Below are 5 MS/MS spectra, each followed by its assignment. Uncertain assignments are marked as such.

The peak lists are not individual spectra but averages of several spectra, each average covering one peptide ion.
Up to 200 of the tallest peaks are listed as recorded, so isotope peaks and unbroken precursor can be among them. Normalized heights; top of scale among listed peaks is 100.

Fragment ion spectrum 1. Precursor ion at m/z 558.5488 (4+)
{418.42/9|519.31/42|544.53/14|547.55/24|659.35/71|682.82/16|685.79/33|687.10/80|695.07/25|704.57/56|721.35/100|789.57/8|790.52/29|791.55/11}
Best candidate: [iTRAQ8plex]-GILAMDESNATC[Carbamidomethyl]GK[iTRAQ8plex]R
Match confidence: about even
Assigned peaks: b4 (659.35), b11++ (704.57), y10++ (721.35), b5 (790.52), b5 13C (791.55)

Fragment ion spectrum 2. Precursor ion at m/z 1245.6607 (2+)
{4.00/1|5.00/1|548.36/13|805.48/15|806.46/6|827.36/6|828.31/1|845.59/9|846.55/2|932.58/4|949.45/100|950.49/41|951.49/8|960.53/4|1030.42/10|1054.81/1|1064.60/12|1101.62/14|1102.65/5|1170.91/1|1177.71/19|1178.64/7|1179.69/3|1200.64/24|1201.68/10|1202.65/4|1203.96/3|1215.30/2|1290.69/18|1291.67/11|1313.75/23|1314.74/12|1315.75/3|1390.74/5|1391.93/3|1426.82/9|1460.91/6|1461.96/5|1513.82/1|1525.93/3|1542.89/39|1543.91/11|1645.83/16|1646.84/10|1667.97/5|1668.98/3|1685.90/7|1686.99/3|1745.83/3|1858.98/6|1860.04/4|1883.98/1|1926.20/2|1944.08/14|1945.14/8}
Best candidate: [iTRAQ8plex]-ENPTVNAAVILDGSPVTADFR
Match confidence: highly likely
Theoretical neutral mass: 2489.3069 Da
Backbone bonds with an ion: 9 of 20
Assigned peaks: b2 (548.36), y7 (805.48), y7 13C (806.46), b5-H2O (827.36), b5 (845.59), b5 13C (846.55), y9-NH3 (932.58), y9 (949.45), y9 13C (950.49), b7 (1030.42), y10 (1064.60), b8 (1101.62), b8 13C (1102.65), y11 (1177.71), y11 13C (1178.64), b9 (1200.64), b9 13C (1201.68), y12 (1290.69), y12 13C (1291.67), b10 (1313.75), b10 13C (1314.74), b11 (1426.82), y14 (1460.91), y14 13C (1461.96), y15-H2O (1513.82), y16 (1645.83), y16 13C (1646.84), b14-H2O (1667.97), b14 (1685.90), b14 13C (1686.99)

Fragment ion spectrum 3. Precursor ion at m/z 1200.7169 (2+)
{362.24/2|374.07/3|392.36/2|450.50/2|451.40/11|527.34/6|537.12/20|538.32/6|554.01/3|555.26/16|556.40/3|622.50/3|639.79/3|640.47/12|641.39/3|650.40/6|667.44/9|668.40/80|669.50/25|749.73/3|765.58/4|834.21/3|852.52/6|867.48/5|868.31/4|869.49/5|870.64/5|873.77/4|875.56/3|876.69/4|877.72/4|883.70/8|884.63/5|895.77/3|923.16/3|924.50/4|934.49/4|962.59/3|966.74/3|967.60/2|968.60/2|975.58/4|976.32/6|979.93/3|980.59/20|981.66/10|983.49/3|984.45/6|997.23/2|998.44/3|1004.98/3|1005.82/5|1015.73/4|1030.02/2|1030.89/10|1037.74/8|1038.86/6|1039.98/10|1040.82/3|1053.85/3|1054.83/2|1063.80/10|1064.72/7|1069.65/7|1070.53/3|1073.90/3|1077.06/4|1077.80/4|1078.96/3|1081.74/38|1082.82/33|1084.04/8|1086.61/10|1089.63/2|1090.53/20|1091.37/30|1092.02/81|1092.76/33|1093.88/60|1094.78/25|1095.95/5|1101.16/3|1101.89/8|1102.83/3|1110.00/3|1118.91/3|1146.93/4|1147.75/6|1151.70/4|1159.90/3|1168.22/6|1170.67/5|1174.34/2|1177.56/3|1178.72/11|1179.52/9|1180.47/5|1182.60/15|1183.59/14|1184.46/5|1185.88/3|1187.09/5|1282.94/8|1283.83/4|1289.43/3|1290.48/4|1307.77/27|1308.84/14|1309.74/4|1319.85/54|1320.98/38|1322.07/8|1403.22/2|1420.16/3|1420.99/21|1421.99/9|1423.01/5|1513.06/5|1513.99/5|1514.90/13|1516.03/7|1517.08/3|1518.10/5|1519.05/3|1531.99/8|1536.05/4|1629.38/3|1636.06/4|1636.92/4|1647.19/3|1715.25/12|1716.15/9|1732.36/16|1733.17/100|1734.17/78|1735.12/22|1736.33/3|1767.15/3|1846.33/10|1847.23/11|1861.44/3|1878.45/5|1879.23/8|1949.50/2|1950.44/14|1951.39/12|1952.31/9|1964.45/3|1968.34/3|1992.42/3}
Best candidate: [iTRAQ8plex]-SYLPSQTPEPLK[iTRAQ8plex]K[iTRAQ8plex]
Match confidence: almost certain
Theoretical neutral mass: 2399.4192 Da
Backbone bonds with an ion: 11 of 12
Protein: Lipoxygenase 2, chloroplastic (LOX2, P38418)
Organism: Arabidopsis thaliana
Assigned peaks: b1 (392.36), y1 (451.40), a2 (527.34), b2 (555.26), b2 13C (556.40), a3 (640.47), b3-H2O (650.40), b3 (668.40), b3 13C (669.50), b4 (765.58), b5 (852.52), y2 (883.70), y2 13C (884.63), b6-H2O (962.59), b6 (980.59), b6 13C (981.66), b7-H2O (1063.80), b7 (1081.74), b7 13C (1082.82), y4 (1093.88), y4 13C (1094.78), b8 (1178.72), b8 13C (1179.52), b9 (1307.77), b9 13C (1308.84), y6 (1319.85), y6 13C (1320.98), y7 (1420.99), y7 13C (1421.99), b11 (1518.10), b11 13C (1519.05), y8-NH3 (1531.99), y9 (1636.06), y9 13C (1636.92), y10-H2O (1715.25), y10-H2O 13C (1716.15), y10 (1733.17), y10 13C (1734.17), y11 (1846.33), y11 13C (1847.23), b12 (1950.44), b12 13C (1951.39)

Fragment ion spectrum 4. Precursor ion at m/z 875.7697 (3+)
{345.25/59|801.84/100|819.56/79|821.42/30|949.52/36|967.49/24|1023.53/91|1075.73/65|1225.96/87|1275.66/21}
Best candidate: [iTRAQ8plex]-AENDLDVAAAQEAGYEESLVAR
Match confidence: about even
Assigned peaks: y3 (345.25), b13++ (801.84), b14-H2O++ (821.42), y8-NH3 (949.52), b16-H2O++ (967.49), y9 (1023.53), b18-H2O++ (1075.73), b21++ (1225.96)

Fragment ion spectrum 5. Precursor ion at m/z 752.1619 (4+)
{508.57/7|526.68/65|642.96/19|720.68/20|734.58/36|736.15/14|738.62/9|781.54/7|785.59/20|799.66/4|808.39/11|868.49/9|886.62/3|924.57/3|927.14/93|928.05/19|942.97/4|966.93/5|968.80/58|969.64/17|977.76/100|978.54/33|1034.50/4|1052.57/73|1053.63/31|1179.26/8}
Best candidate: [iTRAQ8plex]-MAIVHDIAEAIVGDITPSC[Carbamidomethyl]GISK[iTRAQ8plex]
Match confidence: about even
Assigned peaks: y7++ (526.68), b9++ (642.96), y5 (868.49), b15++ (927.14), b16-H2O++ (968.80), b16++ (977.76), y7-H2O (1034.50), y7 (1052.57), y7 13C (1053.63)

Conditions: The sample was sourced from Arabidopsis thaliana. Fragmentation mode: CID. Fragment tolerance: 0.5 m/z.